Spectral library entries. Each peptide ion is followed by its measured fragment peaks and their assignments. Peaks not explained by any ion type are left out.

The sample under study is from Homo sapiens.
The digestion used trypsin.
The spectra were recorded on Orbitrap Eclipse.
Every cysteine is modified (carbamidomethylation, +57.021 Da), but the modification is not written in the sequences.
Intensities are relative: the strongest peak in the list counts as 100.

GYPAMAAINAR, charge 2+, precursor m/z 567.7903
86.096	7 imm. L/I
136.075	11 imm. Y
141.101	17 int PA-CO
169.096	47 int PA
175.118	6 y1
193.096	29 a2
221.091	5 b2
300.137	14 b3-H2O
318.144	10 b3
360.198	8 y3
371.172	11 b4-H2O
442.210	7 int PAMAA
457.747	90 y9++
473.283	20 y4
544.320	36 y5
615.356	67 y6
746.397	100 y7
817.434	60 y8
914.485	55 y9
Chance of being right: 99%

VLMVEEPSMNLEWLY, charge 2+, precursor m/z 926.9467
136.076	9 imm. Y
159.091	100 imm. W
182.080	9 y1
185.165	12 a2
213.160	32 b2
272.175	20 int WL-CO
295.166	22 y2
300.170	15 int WL
344.201	19 b3
357.177	11 int NLE
430.176	13 int PSMN
473.243	8 int LMVE
543.260	17 int NLEW
572.315	8 b5
672.303	39 int PSMNLE
701.357	12 b6
885.431	6 b8
1016.490	10 b9
1130.523	15 b10
1243.610	16 b11
1372.642	19 b12
Chance of being right: 99%

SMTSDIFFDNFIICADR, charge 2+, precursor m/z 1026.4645
175.118	10 y1
191.084	9 a2
219.079	10 b2
286.102	7 int TSD-H2O
302.116	4 b3-H2O
304.114	10 int TSD
320.126	8 b3
361.184	5 y3
504.178	15 b5-H2O
521.216	21 y4
522.190	12 b5
617.257	7 b6-H2O
634.299	21 y5
635.281	6 b6
747.381	12 y6
764.339	4 b7-H2O
782.344	4 b7
894.451	9 y7
1008.494	23 y8
1123.522	38 y9
1270.587	63 y10
1417.656	100 y11
1530.739	14 y12
1645.775	7 y13
1732.804	9 y14
Chance of being right: 99%